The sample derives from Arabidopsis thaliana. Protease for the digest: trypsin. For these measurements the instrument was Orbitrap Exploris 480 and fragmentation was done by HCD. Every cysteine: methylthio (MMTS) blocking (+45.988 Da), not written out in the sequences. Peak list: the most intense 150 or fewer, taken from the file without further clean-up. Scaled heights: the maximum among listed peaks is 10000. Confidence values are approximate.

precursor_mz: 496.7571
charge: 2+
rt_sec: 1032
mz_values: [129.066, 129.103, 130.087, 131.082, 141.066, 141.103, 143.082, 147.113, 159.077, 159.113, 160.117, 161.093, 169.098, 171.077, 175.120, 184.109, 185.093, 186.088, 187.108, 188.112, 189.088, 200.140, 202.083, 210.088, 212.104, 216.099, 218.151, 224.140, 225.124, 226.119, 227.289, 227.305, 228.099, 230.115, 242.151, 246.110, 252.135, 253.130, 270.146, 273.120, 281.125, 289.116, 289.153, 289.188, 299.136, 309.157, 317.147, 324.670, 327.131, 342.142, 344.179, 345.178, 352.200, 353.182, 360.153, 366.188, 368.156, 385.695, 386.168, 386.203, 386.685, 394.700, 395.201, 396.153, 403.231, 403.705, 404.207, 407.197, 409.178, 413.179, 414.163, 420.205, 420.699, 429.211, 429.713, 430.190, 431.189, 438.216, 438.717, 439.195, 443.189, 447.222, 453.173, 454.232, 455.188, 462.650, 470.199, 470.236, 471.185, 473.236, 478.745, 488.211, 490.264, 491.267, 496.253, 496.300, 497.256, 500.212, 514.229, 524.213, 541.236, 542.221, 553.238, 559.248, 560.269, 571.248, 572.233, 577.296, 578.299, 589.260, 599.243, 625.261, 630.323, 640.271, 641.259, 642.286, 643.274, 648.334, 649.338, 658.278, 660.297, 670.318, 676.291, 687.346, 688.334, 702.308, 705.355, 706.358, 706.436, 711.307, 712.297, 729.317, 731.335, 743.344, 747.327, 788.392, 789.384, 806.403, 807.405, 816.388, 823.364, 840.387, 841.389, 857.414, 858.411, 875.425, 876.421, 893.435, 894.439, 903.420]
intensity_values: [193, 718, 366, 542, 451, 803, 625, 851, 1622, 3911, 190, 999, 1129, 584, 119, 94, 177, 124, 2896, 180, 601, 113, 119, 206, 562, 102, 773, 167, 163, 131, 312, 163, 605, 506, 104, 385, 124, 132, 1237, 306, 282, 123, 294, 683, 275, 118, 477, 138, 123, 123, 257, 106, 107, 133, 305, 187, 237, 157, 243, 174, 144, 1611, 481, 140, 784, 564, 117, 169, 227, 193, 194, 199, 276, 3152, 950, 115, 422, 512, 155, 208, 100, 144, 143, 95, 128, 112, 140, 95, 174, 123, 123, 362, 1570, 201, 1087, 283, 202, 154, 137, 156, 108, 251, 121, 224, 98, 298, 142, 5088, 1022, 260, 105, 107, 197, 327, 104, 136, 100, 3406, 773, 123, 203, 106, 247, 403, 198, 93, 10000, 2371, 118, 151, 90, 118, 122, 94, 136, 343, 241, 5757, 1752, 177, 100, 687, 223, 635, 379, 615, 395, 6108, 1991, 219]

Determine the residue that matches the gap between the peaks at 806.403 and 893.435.
Observed difference: 87.032. Matching residue: serine (S). Residue mass: 87.032.

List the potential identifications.
VSTGASSNAAK
Certainty: fairly confident

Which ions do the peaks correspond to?
y1 at 147.113, y2 at 218.151, y3 at 289.188, y4 at 403.231, y5 at 490.264, y6 at 577.296, y6++ at 289.153, y7 at 648.334, y7++ at 324.670, y8 at 705.355, y8++ at 353.182, y9 at 806.403, y9++ at 403.705, y10 at 893.435, y10++ at 447.222, b2 at 187.108, y1-H2O at 129.103, y1-NH3 at 130.087, y2-H2O at 200.140, y4-NH3 at 386.203, y5-NH3 at 473.236, y6-NH3 at 560.269, y7-H2O at 630.323, y8-H2O at 687.346, y8-NH3 at 688.334, y8-H2O++ at 344.179, y9-H2O at 788.392, y9-NH3 at 789.384, y9-H2O++ at 394.700, y10-H2O at 875.425, y10-H2O++ at 438.216, b2-H2O at 169.098, b3-H2O at 270.146, a2 at 159.113, internal GA at 129.066, internal TG-CO at 131.082, internal TG-H2O at 141.066, internal AA at 143.082, internal TG at 159.077, internal ST-CO at 161.093, internal ST-H2O at 171.077, internal NA at 186.088, internal ST at 189.088, internal SN at 202.083, internal TGA-H2O at 212.104, internal GAS at 216.099, internal STG-H2O at 228.099, internal TGA at 230.115, internal STG at 246.110, internal SNA at 273.120, internal SSN at 289.116, internal STGA at 317.147, internal ASSN at 360.153, a2 M+1 at 160.117, b2 M+1 at 188.112, y9-H2O++ M+1 at 395.201, y9++ M+1 at 404.207, y10-H2O++ M+1 at 438.717, y5 M+1 at 491.267, y6 M+1 at 578.299, y7 M+1 at 649.338, y8 M+1 at 706.358, y9 M+1 at 807.405, y10-H2O M+1 at 876.421, y10 M+1 at 894.439

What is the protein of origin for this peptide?
Biotin carboxyl carrier protein of acetyl-CoA carboxylase 1, chloroplastic (BCCP1, Q42533), residues 67 to 77; the same sequence is also encoded elsewhere (other genes: 2).

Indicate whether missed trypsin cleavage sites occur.
None present.

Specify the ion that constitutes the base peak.
That peak, m/z 705.355, is y8: the last 8 residues (GASSNAAK), charge 1+.